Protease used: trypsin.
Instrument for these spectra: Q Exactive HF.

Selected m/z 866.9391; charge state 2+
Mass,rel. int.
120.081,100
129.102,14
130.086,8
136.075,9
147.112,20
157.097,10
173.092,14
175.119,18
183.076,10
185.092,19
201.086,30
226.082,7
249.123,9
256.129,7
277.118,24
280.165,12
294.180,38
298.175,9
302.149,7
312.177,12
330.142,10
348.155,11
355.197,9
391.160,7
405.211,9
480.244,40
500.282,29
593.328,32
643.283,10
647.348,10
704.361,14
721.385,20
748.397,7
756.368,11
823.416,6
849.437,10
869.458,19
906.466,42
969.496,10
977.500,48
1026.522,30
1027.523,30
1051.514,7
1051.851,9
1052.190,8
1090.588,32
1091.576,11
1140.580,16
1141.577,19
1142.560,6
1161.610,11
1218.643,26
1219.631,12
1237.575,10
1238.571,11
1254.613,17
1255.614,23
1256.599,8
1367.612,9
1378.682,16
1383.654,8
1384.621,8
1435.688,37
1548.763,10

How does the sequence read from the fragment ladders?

Taking the precursor at m/z 866.9391 with its charge of 2+, we get a neutral mass of 1731.864 Da.

y series (read from the C-terminus; start 19.018, water plus a proton):
y1 175.119: +156.101 = R
y 500.282: +325.163 = residues left unassigned
y 647.348: +147.066 = F
y 748.397: +101.049 = T
y 849.437: +101.040 = T
y 906.466: +57.029 = G
y 977.500: +71.034 = A
y 1090.588: +113.088 = L/I
y 1161.610: +71.022 = A
y 1218.643: +57.033 = G
y 1378.682: +160.039 = C(+57.02)
y 1435.688: +57.006 = G
y 1548.763: +113.075 = L/I
What is left from the last y ion to MH+: 184.11 = a gap that could be A + L/I

b ladder as read from the N-terminus, with a proton (1.007) as the base:
b2 185.092: +184.085 = a gap that could be P + S
b3 298.175: +113.083 = L/I
b4 355.197: +57.022 = G
b 643.283: +288.086 = a gap that could be C(+57.02) + Q
b 756.368: +113.085 = L/I

So far the sequence reads [184.085]LGC[Carbamidomethyl]GALAGTTF[325.163]R, with masses in place of the unread parts. Any L could be I.

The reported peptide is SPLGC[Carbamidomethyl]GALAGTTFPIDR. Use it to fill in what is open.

184.085 Da is SP, whose residues add up to 184.085.
325.163 Da is PID, whose residues add up to 325.164.
Its calculated mass is 1731.861 Da, and the precursor gives 1731.864.

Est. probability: 0.99
Ions assigned: 120.081 = imm. F; 977.500 = y9; 906.466 = y8; 480.244 = y9-H2O(2+); 1435.688 = y14; 1090.588 = y10; 500.282 = y4; 1218.643 = y12; 185.092 = b2; 175.119 = y1; 1378.682 = y13; 280.165 = b3-H2O; 1161.610 = y11; 756.368 = b8; 643.283 = b7; 1548.763 = y15; 157.097 = a2; 647.348 = y5; 849.437 = y7; 355.197 = b4; 298.175 = b3; 249.123 = internal-TF; 748.397 = y6; 823.416 = y16(2+)
Likely also present: EAFENNGTFQLGEFK, charge 2, m/z 865.91; its peaks: 147.112 = y1; 201.086 = b2; 294.180 = y2; 348.155 = b3; 593.328 = y5; 721.385 = y6; 969.496 = y8; 1026.522 = y9; 1254.613 = y11; 1383.654 = y12